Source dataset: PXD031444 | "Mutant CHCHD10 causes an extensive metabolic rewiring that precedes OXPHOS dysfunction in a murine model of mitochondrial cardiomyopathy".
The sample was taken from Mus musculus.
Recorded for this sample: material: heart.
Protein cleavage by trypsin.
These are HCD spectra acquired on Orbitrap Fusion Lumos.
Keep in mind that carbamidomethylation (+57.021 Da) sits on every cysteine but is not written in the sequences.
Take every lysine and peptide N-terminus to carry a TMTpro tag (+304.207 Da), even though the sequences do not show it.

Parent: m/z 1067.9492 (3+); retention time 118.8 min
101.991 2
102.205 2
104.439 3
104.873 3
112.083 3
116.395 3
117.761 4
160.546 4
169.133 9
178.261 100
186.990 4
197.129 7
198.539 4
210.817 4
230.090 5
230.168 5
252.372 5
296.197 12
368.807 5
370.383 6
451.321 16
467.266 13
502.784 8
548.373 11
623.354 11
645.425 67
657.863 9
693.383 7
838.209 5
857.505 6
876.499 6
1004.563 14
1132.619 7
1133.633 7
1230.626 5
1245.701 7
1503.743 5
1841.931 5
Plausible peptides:
* LLTEDGAQLSAPVVLSVLYAPDPPK 90%
Bonds covered: 8 of 24
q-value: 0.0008
Species: Mus musculus
Explained peaks: y3 at 645.43, y1 at 451.32, b7 at 1004.56, internal PVV at 296.20, y2 at 548.37, b9 at 1245.70, b8 at 1132.62, y5 at 857.51, b5 at 876.50